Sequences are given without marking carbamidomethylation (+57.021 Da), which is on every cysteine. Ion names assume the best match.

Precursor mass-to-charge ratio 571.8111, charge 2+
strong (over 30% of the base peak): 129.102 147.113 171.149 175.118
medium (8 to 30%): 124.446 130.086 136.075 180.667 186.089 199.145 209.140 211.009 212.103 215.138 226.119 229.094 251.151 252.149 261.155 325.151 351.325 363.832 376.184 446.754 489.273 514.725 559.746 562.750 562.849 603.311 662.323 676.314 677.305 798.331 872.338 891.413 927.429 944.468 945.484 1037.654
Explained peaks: 147.113 (y1); 261.155 (y2); 376.184 (y3); 489.273 (y4); 603.311 (y5); 944.468 (y8); 199.145 (b2); 129.102 (y1-H2O); 130.086 (y1-NH3); 171.149 (a2)
Peptide call: VVNNLNIDNK
Match confidence: very strong
Modifications: none
Theoretical neutral mass: 1141.6091 Da
Backbone bonds with an ion: 6 of 9
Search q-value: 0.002
Stretches of unproven order: N3-L5

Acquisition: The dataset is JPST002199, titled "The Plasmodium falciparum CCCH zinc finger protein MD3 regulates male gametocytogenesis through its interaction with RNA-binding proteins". The sample: organism: Plasmodium falciparum. The peptides result from digestion with trypsin. Precursor fragmentation: HCD.